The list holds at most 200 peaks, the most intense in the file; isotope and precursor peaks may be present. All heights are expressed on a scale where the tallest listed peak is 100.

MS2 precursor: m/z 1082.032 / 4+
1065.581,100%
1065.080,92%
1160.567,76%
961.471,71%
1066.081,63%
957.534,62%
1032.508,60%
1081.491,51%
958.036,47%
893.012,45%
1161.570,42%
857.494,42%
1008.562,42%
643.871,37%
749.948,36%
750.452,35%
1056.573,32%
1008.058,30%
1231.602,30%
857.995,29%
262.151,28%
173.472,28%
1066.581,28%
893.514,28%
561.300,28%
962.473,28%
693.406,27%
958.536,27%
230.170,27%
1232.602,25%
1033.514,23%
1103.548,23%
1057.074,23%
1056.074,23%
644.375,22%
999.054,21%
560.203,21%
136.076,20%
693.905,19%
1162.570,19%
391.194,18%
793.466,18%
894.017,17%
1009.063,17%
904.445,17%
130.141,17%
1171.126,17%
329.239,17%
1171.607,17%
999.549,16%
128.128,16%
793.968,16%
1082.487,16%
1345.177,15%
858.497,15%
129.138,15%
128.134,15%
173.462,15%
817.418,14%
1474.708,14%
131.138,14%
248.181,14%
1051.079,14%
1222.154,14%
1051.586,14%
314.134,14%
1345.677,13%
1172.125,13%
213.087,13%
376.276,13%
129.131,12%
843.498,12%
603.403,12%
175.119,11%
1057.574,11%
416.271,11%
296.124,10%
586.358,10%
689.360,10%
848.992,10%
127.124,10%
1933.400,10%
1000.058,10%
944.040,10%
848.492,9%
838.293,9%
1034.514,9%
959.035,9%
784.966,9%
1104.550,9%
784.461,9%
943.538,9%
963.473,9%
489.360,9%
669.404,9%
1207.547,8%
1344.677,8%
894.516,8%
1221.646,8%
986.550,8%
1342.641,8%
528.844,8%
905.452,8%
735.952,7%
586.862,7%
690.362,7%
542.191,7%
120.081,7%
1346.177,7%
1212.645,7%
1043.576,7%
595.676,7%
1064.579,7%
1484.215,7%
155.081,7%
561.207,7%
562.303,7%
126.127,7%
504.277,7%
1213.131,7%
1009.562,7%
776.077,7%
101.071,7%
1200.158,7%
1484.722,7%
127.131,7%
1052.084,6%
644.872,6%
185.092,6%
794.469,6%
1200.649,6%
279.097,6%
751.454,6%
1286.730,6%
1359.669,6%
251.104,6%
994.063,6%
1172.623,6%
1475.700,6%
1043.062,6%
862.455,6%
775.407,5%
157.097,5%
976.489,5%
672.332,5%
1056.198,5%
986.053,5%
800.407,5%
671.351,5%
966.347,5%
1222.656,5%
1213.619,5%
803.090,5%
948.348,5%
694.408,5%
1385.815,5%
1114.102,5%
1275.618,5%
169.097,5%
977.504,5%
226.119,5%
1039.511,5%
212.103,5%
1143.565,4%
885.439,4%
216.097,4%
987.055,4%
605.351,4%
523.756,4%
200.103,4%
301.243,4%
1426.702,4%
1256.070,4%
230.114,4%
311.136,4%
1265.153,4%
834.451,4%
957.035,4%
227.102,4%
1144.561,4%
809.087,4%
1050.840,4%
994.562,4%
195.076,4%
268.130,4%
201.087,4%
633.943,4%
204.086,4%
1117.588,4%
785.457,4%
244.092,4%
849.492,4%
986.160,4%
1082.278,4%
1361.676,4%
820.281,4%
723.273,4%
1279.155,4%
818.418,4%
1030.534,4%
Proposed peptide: [TMT6plex]-VSPSVK[TMT6plex]DDVLSQAETNPDTMDYDQAGAAGSQQGLESR (prob. 99%)
Formula: C174[13C]8H292N48[15N]2O69S
Explained intensity: 78%
Bond coverage: 30 of 36
Protein: Zn(2)-C6 fungal-type domain-containing protein (CTHT_0031690, G0S4N9)
Location: 553-589
Assigned peaks: 1065.581 -> b16²⁺ iso1 | 1065.080 -> b16²⁺ | 1160.567 -> y12 | 961.471 -> y9 | 1066.081 -> b16²⁺ iso2 | 957.534 -> b14²⁺ | 1032.508 -> y10 | 958.036 -> b14²⁺ iso1 | 893.012 -> b13²⁺ | 1161.570 -> y12 iso1 | 857.494 -> b12²⁺ | 1008.562 -> b15²⁺ iso1 | 643.871 -> b8²⁺ | 749.948 -> b10²⁺ | 750.452 -> b10²⁺ iso1 | 1056.573 -> b16-H2O²⁺ iso1 | 1008.058 -> b15²⁺ | 1231.602 -> y13 | 857.995 -> b12²⁺ iso1 | 262.151 -> y2 | 1066.581 -> b16²⁺ iso3 | 893.514 -> b13²⁺ iso1 | 561.300 -> y5 | 962.473 -> y9 iso1 | 693.406 -> b9²⁺ | 958.536 -> b14²⁺ iso2 | 230.170 -> whole tag | 1232.602 -> y13 iso1 | 1033.514 -> y10 iso1 | 1103.548 -> y11 | 1057.074 -> b16-H2O²⁺ iso2 | 1056.074 -> b16-H2O²⁺ | 644.375 -> b8²⁺ iso1 | 999.054 -> b15-H2O²⁺ | 560.203 -> internal PDTMD | 136.076 -> imm Y | 693.905 -> b9²⁺ iso1 | 1162.570 -> y12 iso2 | 391.194 -> y3 | 793.466 -> b11²⁺ | 894.017 -> b13²⁺ iso2 | 1009.063 -> b15²⁺ iso2 | 904.445 -> y8 | 130.141 -> reporter ion | 1171.126 -> b18²⁺ | 329.239 -> b1 | 999.549 -> b15-H2O²⁺ iso1 | 128.128 -> reporter ion | 793.968 -> b11²⁺ iso1 | 1345.177 -> b21²⁺ iso1 | 858.497 -> b12²⁺ iso2 | 129.138 -> reporter ion | 128.134 -> reporter ion | 817.418 -> y7 | 131.138 -> reporter ion | 1222.154 -> b19²⁺ iso1 | 314.134 -> internal PDT | 1345.677 -> b21²⁺ iso2 | 213.087 -> internal PD | 129.131 -> reporter ion | 175.119 -> y1 | 1057.574 -> b16-H2O²⁺ iso3 | 416.271 -> b2 | 296.124 -> internal PDT-H2O | 586.358 -> b7²⁺ | 689.360 -> y6 | 848.992 -> b12-H2O²⁺ iso1 | 127.124 -> reporter ion | 1000.058 -> b15-H2O²⁺ iso2 | 848.492 -> b12-H2O²⁺ | 1034.514 -> y10 iso2 | 959.035 -> b14²⁺ iso3 | 784.966 -> b11-H2O²⁺ iso1 | 1104.550 -> y11 iso1 | 784.461 -> b11-H2O²⁺ | 963.473 -> y9 iso2 | 1344.677 -> b21²⁺ | 894.516 -> b13²⁺ iso3 | 1221.646 -> b19²⁺ | 1342.641 -> y14-NH3 | 528.844 -> b6²⁺ | 905.452 -> y8 iso1 | 586.862 -> b7²⁺ iso1 | 690.362 -> y6 iso1 | 1346.177 -> b21²⁺ iso3 | 1212.645 -> b19-H2O²⁺ | 561.207 -> internal PDTMD iso1 | 562.303 -> y5 iso1 | 126.127 -> reporter ion | 504.277 -> y4 | 1213.131 -> b19-NH3²⁺ | 1009.562 -> b15²⁺ iso3 | 101.071 -> imm Q | 127.131 -> reporter ion | 644.872 -> b8²⁺ iso2 | 185.092 -> internal SP | 794.469 -> b11²⁺ iso2 | 279.097 -> internal DY | 1286.730 -> b8 | 1359.669 -> y14 | 251.104 -> internal DY-CO | 157.097 -> internal SP-CO | 672.332 -> y6-NH3 | 671.351 -> y6-H2O | 1222.656 -> b19²⁺ iso2 | 694.408 -> b9²⁺ iso2 | 1385.815 -> b9 | 212.103 -> internal NP | 216.097 -> internal SQ | 200.103 -> internal QA | 301.243 -> a1 | 201.087 -> internal AE | 244.092 -> internal DQ | 849.492 -> b12-H2O²⁺ iso2 | 818.418 -> y7 iso1

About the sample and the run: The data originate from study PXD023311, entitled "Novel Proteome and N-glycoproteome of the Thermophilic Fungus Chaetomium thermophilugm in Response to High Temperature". Sample: Thermochaetoides thermophila. Experimental condition: strain: CGMCC 3.17990; material: mycelium; medium: CCM medium; time: 3 days growth; temperature: 30, 50 and 55 °C mixed in one TMT set; fraction: 3. For digestion, trypsin was used. Instrument and fragmentation method: Q Exactive Plus, HCD.